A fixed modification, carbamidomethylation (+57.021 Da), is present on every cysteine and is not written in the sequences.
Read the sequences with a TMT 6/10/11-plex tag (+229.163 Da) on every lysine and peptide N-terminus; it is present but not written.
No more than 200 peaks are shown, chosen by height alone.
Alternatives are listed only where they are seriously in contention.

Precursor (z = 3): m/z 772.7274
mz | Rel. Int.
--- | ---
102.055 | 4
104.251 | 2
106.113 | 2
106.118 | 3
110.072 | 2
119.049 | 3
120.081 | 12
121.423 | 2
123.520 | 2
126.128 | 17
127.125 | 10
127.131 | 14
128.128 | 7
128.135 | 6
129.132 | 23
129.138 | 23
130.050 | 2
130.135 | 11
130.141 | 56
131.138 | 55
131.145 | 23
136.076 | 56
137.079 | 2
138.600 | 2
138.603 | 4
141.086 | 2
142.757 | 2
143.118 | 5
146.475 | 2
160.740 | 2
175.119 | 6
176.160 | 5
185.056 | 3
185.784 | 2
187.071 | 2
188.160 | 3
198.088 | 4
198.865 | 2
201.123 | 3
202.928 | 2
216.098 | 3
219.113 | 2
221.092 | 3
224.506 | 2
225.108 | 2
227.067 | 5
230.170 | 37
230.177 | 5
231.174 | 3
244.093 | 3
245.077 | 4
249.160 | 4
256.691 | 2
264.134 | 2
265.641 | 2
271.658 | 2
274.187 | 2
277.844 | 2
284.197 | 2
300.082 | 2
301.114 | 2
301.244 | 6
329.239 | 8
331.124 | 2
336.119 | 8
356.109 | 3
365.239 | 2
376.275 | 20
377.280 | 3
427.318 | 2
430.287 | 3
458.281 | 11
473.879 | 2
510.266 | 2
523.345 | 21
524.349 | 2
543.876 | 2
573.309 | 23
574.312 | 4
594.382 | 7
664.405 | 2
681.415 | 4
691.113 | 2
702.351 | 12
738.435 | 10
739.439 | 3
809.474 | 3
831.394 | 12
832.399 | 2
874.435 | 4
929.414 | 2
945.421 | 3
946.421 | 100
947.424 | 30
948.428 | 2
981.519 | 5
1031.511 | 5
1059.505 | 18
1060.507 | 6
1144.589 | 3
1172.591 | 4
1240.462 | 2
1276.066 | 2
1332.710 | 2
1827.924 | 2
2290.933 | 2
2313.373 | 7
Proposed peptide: VEDEEDLLYGDAGSAFK
Estimated confidence: 99%
Modified residues: only the fixed ones; Explained intensity: 84%; From protein: Cleavage and polyadenylation specificity factor subunit 1 (Cpsf160, Q9V726); Measured neutral mass: 2315.160 Da
Assigned peaks:
imm. E 102.055
imm. F 120.081
tag reporter 126.128
tag reporter 127.125
tag reporter 127.131
tag reporter 128.128
tag reporter 128.135
tag reporter 129.132
tag reporter 129.138
tag reporter 130.135
tag reporter 130.141
tag reporter 131.138
tag reporter 131.145
imm. Y 136.076
imm. Y iso1 137.079
internal DA 187.071
internal AGS-H2O 198.088
internal AGS 216.098
internal AF 219.113
internal YG 221.092
internal ED-H2O 227.067
intact tag 230.170
intact tag iso1 231.174
internal GDA 244.093
internal ED 245.077
internal GDAG 301.114
a1 301.244
b1 329.239
internal DAGS 331.124
internal YGD 336.119
y1 376.275
y1 iso1 377.280
a2 430.287
b2 458.281
y2 523.345
y2 iso1 524.349
b3 573.309
b3 iso1 574.312
y3 594.382
y4 681.415
b4 702.351
y5 738.435
y5 iso1 739.439
y6 809.474
b5 831.394
b5 iso1 832.399
b6 946.421
b6 iso1 947.424
b6 iso2 948.428
y8 981.519
a7 1031.511
b7 1059.505
b7 iso1 1060.507
y9 1144.589
b8 1172.591

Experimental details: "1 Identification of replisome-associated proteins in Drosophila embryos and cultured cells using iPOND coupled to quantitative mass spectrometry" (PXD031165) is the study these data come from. The sample was taken from Drosophila melanogaster. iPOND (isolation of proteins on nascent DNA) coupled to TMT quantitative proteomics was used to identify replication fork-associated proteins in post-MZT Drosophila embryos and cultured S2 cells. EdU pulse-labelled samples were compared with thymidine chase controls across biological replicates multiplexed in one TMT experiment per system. The sample: material: whole embryos; time: 3-5 h after egg laying (post-MZT); extract: iPOND streptavidin pull-down of EdU-labelled nascent chromatin; multiplexed conditions: EdU pulse and thymidine chase replicates. The proteins were cleaved with trypsin. Fragmented using HCD.